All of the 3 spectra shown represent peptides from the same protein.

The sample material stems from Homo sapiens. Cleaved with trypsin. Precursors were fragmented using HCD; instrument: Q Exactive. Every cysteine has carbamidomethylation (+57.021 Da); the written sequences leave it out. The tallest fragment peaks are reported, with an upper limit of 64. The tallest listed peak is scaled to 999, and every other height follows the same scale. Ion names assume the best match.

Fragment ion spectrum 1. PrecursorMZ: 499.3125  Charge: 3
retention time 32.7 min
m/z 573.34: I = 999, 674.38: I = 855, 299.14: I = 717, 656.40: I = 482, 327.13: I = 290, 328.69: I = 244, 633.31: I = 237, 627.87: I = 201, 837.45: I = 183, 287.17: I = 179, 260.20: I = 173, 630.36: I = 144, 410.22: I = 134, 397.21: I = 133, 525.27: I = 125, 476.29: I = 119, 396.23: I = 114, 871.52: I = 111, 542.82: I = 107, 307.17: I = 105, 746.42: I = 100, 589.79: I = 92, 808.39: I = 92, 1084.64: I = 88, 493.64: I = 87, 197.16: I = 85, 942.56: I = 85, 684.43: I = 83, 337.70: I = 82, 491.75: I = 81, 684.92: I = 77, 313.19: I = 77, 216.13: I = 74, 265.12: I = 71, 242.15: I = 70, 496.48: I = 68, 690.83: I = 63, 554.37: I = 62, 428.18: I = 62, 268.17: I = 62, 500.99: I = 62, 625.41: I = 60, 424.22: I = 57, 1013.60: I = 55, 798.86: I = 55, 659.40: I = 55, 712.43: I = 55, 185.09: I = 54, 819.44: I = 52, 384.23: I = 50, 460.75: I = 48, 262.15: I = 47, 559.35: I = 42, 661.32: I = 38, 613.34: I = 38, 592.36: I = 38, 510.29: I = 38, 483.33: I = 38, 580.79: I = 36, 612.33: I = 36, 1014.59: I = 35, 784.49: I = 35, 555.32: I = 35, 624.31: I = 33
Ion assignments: 260.20 y2 +IK | 559.35 y5 +AVE | 656.40 y6 +P | 784.49 y7 +K | 871.52 y8 +S | 942.56 y9 +A | 1013.60 y10 +A | 1084.64 y11 +A | 542.82 y11++ | 592.36 y12++ +V | 627.87 y13++ +A | 483.33 b5 | 554.37 b6 +A | 625.41 b7 +A | 712.43 b8 +S | 493.64 prec-NH3+++ | 242.15 internal-AVA | 268.17 internal-PAV | 287.17 internal-ASK | 313.19 internal-SKP | 384.23 internal-ASKP | 397.21 internal-PAVE | 510.29 internal-PAVEI
Shortlist:
* KIAVAAASKPAVEIK [near certain]

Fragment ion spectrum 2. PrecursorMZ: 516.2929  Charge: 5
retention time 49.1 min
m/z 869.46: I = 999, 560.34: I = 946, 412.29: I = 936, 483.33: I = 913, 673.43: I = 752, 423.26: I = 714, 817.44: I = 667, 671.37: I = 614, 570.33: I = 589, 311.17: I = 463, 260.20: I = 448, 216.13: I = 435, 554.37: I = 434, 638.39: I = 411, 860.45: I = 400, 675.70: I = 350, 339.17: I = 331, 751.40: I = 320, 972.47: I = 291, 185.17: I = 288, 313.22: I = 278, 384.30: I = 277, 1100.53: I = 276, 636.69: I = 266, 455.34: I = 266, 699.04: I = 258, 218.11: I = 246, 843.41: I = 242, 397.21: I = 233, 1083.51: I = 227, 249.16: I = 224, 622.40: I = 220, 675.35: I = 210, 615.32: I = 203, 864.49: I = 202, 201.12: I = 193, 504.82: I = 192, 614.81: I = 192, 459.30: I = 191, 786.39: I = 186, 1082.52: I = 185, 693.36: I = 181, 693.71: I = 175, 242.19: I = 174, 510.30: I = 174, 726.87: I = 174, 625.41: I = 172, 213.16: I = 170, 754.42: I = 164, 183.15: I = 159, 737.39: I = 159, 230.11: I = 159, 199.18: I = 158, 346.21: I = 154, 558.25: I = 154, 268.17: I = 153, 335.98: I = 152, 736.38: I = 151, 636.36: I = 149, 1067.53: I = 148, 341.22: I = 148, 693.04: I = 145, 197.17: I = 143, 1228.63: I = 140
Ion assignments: 260.20 y2 +IK | 423.26 y3 +Y | 570.33 y4 +F | 671.37 y5 +T | 972.47 y8 +EGD | 1100.53 y9 +Q | 1228.63 y10 +K | 614.81 y10++ | 869.46 y15++ | 699.04 y19+++ | 242.19 b2 +KI | 313.22 b3 +A | 412.29 b4 +V | 483.33 b5 +A | 554.37 b6 +A | 625.41 b7 +A | 504.82 b11++ | 636.36 b19+++ | 1082.52 y9-H2O | 1083.51 y9-NH3 | 726.87 y12-H2O++ | 860.45 y15-H2O++ | 384.30 a4 | 216.13 internal-SK | 230.11 internal-AAS | 268.17 internal-PAV | 397.21 internal-PAVE | 510.30 internal-PAVEI | 638.39 internal-PAVEIK | 615.32 y10++ 13C | 636.69 b19+++ 13C
Shortlist:
* KIAVAAASKPAVEIKQEGDTFYIK [near certain]
Further peaks fit a co-eluting peptide: EGGLLTLAGAK, charge 2, m/z 515.30; its peaks: 346.21 y4 | 459.30 y5 | 560.34 y6 | 673.43 y7

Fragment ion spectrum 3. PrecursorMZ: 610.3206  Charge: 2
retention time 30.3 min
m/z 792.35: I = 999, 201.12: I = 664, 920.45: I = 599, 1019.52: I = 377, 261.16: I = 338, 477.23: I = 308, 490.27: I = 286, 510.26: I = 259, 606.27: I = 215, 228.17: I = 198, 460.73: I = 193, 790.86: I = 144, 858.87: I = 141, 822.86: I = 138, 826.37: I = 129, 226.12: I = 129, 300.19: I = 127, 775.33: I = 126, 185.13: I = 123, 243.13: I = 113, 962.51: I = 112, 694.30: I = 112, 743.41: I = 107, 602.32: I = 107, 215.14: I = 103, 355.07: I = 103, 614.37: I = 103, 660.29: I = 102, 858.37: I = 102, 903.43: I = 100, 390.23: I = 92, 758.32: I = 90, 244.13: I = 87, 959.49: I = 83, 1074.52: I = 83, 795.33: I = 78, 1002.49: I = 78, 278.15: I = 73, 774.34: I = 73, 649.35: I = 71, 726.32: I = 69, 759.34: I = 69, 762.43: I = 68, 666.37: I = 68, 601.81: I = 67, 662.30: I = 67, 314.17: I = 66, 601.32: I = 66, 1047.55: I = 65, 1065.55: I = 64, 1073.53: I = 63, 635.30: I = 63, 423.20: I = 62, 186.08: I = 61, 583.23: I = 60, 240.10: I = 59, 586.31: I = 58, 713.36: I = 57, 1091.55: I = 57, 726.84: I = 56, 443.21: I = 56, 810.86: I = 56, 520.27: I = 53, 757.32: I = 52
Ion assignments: 261.16 y2 +NK | 477.23 y4 +SE | 606.27 y5 +E | 792.35 y6 +W | 920.45 y7 +K | 460.73 y7++ | 1019.52 y8 +V | 510.26 y8++ | 201.12 b2 +SL | 300.19 b3 +V | 614.37 b5 +KW | 743.41 b6 +E | 959.49 b8 +SE | 1073.53 b9 +N | 244.13 y2-NH3 | 774.34 y6-H2O | 775.33 y6-NH3 | 903.43 y7-NH3 | 1002.49 y8-NH3 | 601.32 prec-H2O++ | 601.81 prec-NH3++ | 228.17 internal-VK
Shortlist:
* SLVKWESENK [near certain]

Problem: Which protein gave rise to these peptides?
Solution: Cellular retinoic acid-binding protein 2 (CRABP2, P29373).

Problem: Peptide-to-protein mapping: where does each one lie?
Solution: KIAVAAASKPAVEIK (31-45), KIAVAAASKPAVEIKQEGDTFYIK (31-54), SLVKWESENK (84-93).

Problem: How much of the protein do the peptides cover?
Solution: 34 out of 138 residues (25%).